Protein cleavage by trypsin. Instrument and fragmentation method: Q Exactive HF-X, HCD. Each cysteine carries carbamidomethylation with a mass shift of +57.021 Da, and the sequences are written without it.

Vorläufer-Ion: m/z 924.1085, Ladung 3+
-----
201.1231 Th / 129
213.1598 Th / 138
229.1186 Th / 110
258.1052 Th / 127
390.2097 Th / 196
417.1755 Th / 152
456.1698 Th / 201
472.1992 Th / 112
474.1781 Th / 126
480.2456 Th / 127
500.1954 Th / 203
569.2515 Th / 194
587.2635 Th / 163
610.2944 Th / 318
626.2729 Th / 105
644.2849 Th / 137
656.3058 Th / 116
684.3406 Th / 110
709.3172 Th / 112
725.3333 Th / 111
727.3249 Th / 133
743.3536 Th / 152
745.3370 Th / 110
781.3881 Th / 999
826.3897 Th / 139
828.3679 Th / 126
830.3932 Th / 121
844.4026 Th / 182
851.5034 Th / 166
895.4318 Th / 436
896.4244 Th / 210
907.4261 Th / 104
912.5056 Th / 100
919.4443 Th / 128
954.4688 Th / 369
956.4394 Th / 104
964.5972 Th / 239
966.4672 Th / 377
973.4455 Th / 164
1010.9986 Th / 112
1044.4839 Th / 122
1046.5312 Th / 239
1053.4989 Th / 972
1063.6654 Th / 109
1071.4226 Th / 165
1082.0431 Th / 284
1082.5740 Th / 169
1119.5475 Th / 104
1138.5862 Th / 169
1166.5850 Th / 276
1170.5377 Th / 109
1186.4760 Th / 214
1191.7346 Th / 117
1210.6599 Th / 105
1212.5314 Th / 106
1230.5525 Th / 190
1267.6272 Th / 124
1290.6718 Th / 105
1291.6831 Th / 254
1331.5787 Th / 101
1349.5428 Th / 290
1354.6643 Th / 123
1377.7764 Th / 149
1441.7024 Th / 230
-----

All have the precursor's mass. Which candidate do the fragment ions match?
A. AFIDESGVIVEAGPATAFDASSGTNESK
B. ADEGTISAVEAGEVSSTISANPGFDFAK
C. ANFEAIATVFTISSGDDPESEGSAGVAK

Option B. Totals of matched b and y ions: 0 for A, 17 for B and 1 for C.

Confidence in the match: 99%
Peaks accounted for: 201.1231 is y2-NH3, 229.1186 is int(VE), 417.1755 is int(PGFD), 456.1698 is b5-H2O, 474.1781 is b5, 480.2456 is y4, 569.2515 is b6-H2O, 587.2635 is b6, 684.3406 is y6, 727.3249 is b8-H2O, 745.3370 is b8, 781.3881 is y7, 826.3897 is b9-H2O, 844.4026 is b9, 895.4318 is y8, 966.4672 is y9, 973.4455 is b10, 1044.4839 is b11, 1053.4989 is y10, 1166.5850 is y11, 1212.5314 is b13-H2O, 1230.5525 is b13, 1267.6272 is y12, 1354.6643 is y13, 1441.7024 is y14